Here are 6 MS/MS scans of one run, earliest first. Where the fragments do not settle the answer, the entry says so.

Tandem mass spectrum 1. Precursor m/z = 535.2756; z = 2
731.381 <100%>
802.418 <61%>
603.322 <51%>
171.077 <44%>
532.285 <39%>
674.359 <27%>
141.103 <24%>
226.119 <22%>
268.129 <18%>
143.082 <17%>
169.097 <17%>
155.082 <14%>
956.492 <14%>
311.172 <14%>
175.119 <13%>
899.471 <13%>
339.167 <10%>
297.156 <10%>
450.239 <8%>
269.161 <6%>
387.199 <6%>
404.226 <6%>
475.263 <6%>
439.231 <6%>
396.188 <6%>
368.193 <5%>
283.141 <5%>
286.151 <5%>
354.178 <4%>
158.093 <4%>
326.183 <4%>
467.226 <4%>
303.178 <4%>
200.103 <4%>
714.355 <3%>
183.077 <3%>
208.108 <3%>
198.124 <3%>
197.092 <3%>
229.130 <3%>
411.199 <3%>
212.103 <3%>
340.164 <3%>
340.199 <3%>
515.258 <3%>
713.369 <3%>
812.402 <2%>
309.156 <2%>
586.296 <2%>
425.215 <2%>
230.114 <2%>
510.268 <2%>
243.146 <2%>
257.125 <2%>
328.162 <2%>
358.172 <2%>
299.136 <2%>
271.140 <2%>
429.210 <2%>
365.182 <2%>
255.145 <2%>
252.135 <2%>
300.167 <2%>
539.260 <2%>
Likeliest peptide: APGPGSAGNVSR (0.45) or APGPGASGNVSR (0.10)
Identified fragments, assuming the first: 175.119 -> y1 | 475.263 -> y4 | 532.285 -> y5 | 603.322 -> y6 | 169.097 -> b2 | 226.119 -> b3 | 467.226 -> b6 | 158.093 -> y1-NH3 | 515.258 -> y5-NH3 | 586.296 -> y6-NH3 | 365.182 -> y8-H2O++ | 208.108 -> b3-H2O | 141.103 -> a2 | 198.124 -> a3 | 439.231 -> a6 | 212.103 -> internal GPG | 252.135 -> internal PGP | 271.140 -> internal GNV | 299.136 -> internal GPGS | 309.156 -> internal PGPG | 358.172 -> internal GNVS | 396.188 -> internal PGPGS

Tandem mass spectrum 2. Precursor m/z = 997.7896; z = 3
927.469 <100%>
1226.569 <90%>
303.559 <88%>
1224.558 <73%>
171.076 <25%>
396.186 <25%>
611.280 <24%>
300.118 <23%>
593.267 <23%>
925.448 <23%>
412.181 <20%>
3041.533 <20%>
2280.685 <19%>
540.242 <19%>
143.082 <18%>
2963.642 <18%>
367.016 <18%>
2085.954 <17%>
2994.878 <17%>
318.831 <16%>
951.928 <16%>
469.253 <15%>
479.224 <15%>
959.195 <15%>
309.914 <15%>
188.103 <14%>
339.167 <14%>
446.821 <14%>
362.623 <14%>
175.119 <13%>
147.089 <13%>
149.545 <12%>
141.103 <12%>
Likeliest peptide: GPP(+15.99)GASGAP(+15.99)GPQGFQGP(+15.99)AGEP(+15.99)GEP(+15.99)GQTGPAGAR (0.10) or GPP(+15.99)GASGAP(+15.99)GP(+15.99)QGFQGPAGEP(+15.99)GEP(+15.99)GQTGPAGAR (0.10) or GP(+15.99)PGASGAP(+15.99)GPQGFQGP(+15.99)AGEP(+15.99)GEP(+15.99)GQTGPAGAR (0.05) or GP(+15.99)PGASGAP(+15.99)GP(+15.99)QGFQGPAGEP(+15.99)GEP(+15.99)GQTGPAGAR (0.05)
Identified fragments, assuming the first: 175.119 -> y1 | 927.469 -> y10 | 1226.569 -> y13 | 396.186 -> b5 | 540.242 -> b7 | 611.280 -> b8 | 593.267 -> b8-H2O | 300.118 -> internal GEP(+15.99) | 339.167 -> internal PP(+15.99)GA

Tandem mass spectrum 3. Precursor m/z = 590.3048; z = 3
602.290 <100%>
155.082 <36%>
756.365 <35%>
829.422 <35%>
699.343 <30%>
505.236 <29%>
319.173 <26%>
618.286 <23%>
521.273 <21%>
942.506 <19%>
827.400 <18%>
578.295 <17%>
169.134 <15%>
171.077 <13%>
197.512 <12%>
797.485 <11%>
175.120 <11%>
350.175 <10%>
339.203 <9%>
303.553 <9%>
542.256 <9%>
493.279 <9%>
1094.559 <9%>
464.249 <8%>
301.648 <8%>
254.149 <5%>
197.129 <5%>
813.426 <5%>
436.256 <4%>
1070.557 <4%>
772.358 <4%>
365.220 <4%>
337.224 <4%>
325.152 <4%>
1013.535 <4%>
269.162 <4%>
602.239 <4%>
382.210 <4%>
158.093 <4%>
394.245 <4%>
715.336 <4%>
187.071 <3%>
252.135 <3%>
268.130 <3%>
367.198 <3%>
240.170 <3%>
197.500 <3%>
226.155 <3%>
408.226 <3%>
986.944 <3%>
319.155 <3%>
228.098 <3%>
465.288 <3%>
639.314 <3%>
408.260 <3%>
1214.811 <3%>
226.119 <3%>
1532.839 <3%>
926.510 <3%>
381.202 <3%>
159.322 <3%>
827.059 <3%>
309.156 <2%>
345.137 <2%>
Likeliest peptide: GPP(+15.99)GPVGPPGLAGPPGESGR (0.65) or GP(+15.99)PGPVGPPGLAGPPGESGR (0.05)
Identified fragments, assuming the first: 175.120 -> y1 | 319.173 -> y3 | 505.236 -> y5 | 602.290 -> y6 | 301.648 -> y6++ | 699.343 -> y7 | 350.175 -> y7++ | 756.365 -> y8 | 827.400 -> y9 | 1094.559 -> y12 | 155.082 -> b2 | 268.130 -> b3 | 325.152 -> b4 | 521.273 -> b6 | 578.295 -> b7 | 829.422 -> b10 | 942.506 -> b11 | 1013.535 -> b12 | 1070.557 -> b13 | 158.093 -> y1-NH3 | 493.279 -> a6 | 169.134 -> internal PV-CO | 171.077 -> internal P(+15.99)G | 187.071 -> internal GE | 197.129 -> internal PV | 226.119 -> internal AGP | 252.135 -> internal GPP | 254.149 -> internal GPV | 309.156 -> internal GPPG | 339.203 -> internal PGLA | 365.220 -> internal PPGL | 367.198 -> internal P(+15.99)GPV | 436.256 -> internal PPGLA | 464.249 -> internal PP(+15.99)GPV

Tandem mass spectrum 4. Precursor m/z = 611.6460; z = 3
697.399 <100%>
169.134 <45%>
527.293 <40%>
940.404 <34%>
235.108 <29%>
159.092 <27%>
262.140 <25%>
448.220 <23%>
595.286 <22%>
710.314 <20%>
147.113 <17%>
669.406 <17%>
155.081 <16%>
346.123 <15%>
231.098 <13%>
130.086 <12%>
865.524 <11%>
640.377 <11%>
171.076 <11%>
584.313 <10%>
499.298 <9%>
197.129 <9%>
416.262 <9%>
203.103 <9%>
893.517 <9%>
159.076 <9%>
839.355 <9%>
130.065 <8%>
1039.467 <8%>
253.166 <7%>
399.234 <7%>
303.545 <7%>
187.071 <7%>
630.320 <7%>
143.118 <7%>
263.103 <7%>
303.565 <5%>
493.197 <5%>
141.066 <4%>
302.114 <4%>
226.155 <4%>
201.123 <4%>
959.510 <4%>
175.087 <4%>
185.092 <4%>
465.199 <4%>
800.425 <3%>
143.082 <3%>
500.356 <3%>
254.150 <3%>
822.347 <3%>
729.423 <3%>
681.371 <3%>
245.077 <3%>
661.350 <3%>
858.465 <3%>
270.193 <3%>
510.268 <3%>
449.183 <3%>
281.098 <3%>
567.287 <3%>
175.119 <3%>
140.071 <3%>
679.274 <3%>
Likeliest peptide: LREQLGPVTQ(+0.98)DFWDK (0.99)
Mass error: +3.1 ppm
Order not shown by the fragments: L1-R2
Identified fragments: 147.113 -> y1 | 262.140 -> y2 | 448.220 -> y3 | 595.286 -> y4 | 710.314 -> y5 | 839.355 -> y6 | 940.404 -> y7 | 1039.467 -> y8 | 270.193 -> b2 | 399.234 -> b3 | 527.293 -> b4 | 640.377 -> b5 | 697.399 -> b6 | 893.517 -> b8 | 130.086 -> y1-NH3 | 253.166 -> b2-NH3 | 510.268 -> b4-NH3 | 499.298 -> a4 | 669.406 -> a6 | 865.524 -> a8 | 155.081 -> internal GP | 169.134 -> internal PV-CO | 197.129 -> internal PV | 201.123 -> internal VT | 203.103 -> internal TQ(+0.98)-CO | 231.098 -> internal TQ(+0.98) | 235.108 -> internal DF-CO | 245.077 -> internal Q(+0.98)D | 254.150 -> internal GPV | 263.103 -> internal DF | 302.114 -> internal WD | 346.123 -> internal TQ(+0.98)D | 449.183 -> internal DFW | 159.092 -> imm W

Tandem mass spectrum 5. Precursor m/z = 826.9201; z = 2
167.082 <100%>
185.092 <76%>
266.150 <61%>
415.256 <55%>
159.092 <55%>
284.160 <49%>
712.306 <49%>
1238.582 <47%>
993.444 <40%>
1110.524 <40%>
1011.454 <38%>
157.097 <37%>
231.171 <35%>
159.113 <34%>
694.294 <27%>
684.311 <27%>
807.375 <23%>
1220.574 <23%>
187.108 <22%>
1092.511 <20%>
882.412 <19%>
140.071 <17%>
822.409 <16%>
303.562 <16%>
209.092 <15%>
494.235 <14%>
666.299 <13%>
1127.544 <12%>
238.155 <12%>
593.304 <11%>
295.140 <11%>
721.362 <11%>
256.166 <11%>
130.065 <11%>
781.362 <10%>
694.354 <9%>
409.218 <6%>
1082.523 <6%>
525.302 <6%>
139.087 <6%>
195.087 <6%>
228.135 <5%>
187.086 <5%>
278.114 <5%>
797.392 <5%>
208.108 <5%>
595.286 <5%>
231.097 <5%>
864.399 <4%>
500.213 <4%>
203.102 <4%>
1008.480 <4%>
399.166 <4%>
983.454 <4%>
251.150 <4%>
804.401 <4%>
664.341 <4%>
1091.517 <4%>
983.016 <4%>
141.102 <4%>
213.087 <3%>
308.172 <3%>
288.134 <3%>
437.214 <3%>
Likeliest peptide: ETWTGHIGEVQPSVL (0.99)
Mass error: +3.1 ppm
Cleavage: one end was not made by the enzyme
Order not shown by the fragments: E1-T2, W3-H6, I7-G8, P12-S13, V14-L15
Identified fragments: 231.171 -> y2 | 415.256 -> y4 | 231.097 -> b2 | 712.306 -> b6 | 882.412 -> b8 | 1011.454 -> b9 | 1110.524 -> b10 | 1238.582 -> b11 | 525.302 -> y5-H2O | 213.087 -> b2-H2O | 399.166 -> b3-H2O | 500.213 -> b4-H2O | 694.294 -> b6-H2O | 807.375 -> b7-H2O | 864.399 -> b8-H2O | 993.444 -> b9-H2O | 1092.511 -> b10-H2O | 1220.574 -> b11-H2O | 203.102 -> a2 | 684.311 -> a6 | 983.454 -> a9 | 1082.523 -> a10 | 157.097 -> internal PS-CO | 159.113 -> internal SV-CO | 167.082 -> internal PS-H2O | 185.092 -> internal PS | 187.108 -> internal SV | 195.087 -> internal GH | 228.135 -> internal VQ | 251.150 -> internal HI | 266.150 -> internal PSV-H2O | 284.160 -> internal PSV | 288.134 -> internal TW | 308.172 -> internal GHI | 409.218 -> internal TGHI | 437.214 -> internal HIGE | 159.092 -> imm W

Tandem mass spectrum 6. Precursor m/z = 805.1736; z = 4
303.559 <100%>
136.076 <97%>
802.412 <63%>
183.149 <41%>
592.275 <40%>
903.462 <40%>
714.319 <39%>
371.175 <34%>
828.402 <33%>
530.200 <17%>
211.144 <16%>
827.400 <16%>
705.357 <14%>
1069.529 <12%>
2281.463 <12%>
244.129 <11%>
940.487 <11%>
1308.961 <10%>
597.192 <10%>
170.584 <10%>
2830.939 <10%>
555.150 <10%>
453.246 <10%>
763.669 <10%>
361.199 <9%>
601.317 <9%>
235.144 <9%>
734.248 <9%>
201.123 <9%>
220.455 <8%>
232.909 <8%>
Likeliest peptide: YNHDIALLELDKPLTLNSYVTPIC(+57.02)VADK as its M+2 isotope (0.60) or YNHDIALLELDKPLTLN(+0.98)SYVTPIC(+57.02)VADK as its M+1 isotope (0.30)
Identified fragments, assuming the first: 592.275 -> y5 | 705.357 -> y6 | 802.412 -> y7 | 903.462 -> y8 | 530.200 -> b4 | 714.319 -> b6 | 827.400 -> b7 | 940.487 -> b8 | 1069.529 -> b9 | 244.129 -> y2-H2O | 183.149 -> internal PL-CO | 201.123 -> internal VT | 211.144 -> internal PL | 371.175 -> internal PIC(+57.02) | 136.076 -> imm Y | 828.402 -> b7 iso1

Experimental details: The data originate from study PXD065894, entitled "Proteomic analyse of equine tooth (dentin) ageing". Material from Equus caballus was analysed. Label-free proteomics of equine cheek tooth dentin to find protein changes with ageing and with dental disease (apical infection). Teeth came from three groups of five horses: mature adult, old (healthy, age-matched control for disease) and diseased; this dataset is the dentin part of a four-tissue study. Sample conditions: material: dentin. The peptides come from proteins digested with trypsin. For these measurements the instrument was Q Exactive HF.